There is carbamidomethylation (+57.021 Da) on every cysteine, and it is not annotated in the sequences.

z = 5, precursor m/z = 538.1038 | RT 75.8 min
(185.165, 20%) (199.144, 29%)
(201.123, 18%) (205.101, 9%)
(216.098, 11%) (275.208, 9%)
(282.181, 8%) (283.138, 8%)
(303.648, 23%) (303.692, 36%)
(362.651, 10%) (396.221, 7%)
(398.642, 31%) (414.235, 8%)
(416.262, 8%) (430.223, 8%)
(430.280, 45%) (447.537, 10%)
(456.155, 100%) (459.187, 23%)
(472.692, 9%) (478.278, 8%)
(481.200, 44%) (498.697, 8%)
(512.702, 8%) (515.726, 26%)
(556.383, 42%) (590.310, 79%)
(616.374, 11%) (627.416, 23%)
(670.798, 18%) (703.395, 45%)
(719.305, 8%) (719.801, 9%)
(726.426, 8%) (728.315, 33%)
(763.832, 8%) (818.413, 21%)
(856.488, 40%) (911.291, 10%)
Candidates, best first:
1) VVTNLQALGHVVAVTGDGVNDAPALKK: 0.90
PTMs: none; Chemical formula: C118H200N34O37; Mass error: +0.5 ppm; Bond coverage: 8 of 26; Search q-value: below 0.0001; From protein: Cation-transporting P-type ATPase (IGS65_000915, A0AAX1K2Q8); Protein positions: 641-667
Matched peaks: 556.383 -> y5+; 856.488 -> y8+; 199.144 -> b2+; 627.416 -> y6+; 275.208 -> y2+; 478.278 -> y9++; 414.235 -> b4+; 726.426 -> b7+; 282.181 -> b3-H2O+; 396.221 -> b4-H2O+

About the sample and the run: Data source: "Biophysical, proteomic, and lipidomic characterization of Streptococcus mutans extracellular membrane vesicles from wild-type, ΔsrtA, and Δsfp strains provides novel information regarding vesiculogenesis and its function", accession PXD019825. The sample originates from Streptococcus mutans serotype C. The digesting enzyme was trypsin. Measured on Q Exactive HF.